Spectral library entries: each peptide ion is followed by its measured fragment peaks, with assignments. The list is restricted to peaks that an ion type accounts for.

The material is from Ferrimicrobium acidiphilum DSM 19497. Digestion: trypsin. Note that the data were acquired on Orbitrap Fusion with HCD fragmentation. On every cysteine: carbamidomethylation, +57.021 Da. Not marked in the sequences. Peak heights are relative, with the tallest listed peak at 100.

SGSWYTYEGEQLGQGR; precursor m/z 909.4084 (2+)
159.091:17.0 "immonium W"
232.142:10.4 "y2"
390.178:8.6 "a4"
400.162:10.7 "b4-H2O"
417.222:24.6 "y4"
418.172:6.1 "b4"
530.304:11.2 "y5"
553.241:7.8 "a5"
563.226:11.8 "b5-H2O"
581.238:8.5 "b5"
658.364:10.3 "y6"
664.279:12.8 "b6-H2O"
682.284:7.8 "b6"
787.407:8.3 "y7"
827.344:9.5 "b7-H2O"
844.431:58.6 "y8"
900.408:5.6 "precursor-H2O^2"
900.898:14.7 "precursor-NH3^2"
955.462:5.7 "y9-H2O"
973.474:46.9 "y9"
1031.413:5.6 "b9"
1136.537:69.6 "y10"
1219.577:6.5 "y11-H2O"
1237.585:100.0 "y11"
1382.630:6.7 "y12-H2O"
1400.647:58.8 "y12"
Est. probability: 99%

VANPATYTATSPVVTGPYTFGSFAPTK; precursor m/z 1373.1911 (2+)
212.102:6.3 "int(NP)"
252.135:6.0 "int(PAT-H2O)"
270.147:6.0 "int(PAT)"
285.159:5.6 "b3"
345.215:14.6 "y3"
416.252:7.1 "y4"
536.283:8.2 "b6-H2O"
554.293:9.3 "b6"
563.327:5.1 "y5"
700.343:8.3 "b7-NH3"
707.373:16.5 "y7"
717.361:11.5 "b7"
800.393:8.2 "b8-H2O"
854.427:14.3 "y8"
871.437:14.0 "b9-H2O"
872.428:13.0 "b9-NH3"
889.427:9.4 "b9"
972.472:7.3 "b10-H2O"
1059.506:8.5 "b11-H2O"
1060.506:8.5 "b11-NH3"
1215.618:13.0 "y11"
1272.629:37.4 "y12"
1472.755:18.2 "y14"
1473.735:17.2 "b15"
1668.863:100.0 "y16"
1755.910:33.3 "y17"
1756.900:42.8 "y17+i"
1856.964:31.6 "y18"
Est. probability: 99%

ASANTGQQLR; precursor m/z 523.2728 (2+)
159.076:31.0 "b2"
175.117:38.8 "y1"
400.210:32.2 "y7-NH3^2"
435.228:29.6 "y8-H2O^2"
601.345:100.0 "y5"
702.393:95.2 "y6"
816.431:51.6 "y7"
887.465:44.2 "y8"
Est. probability: 99%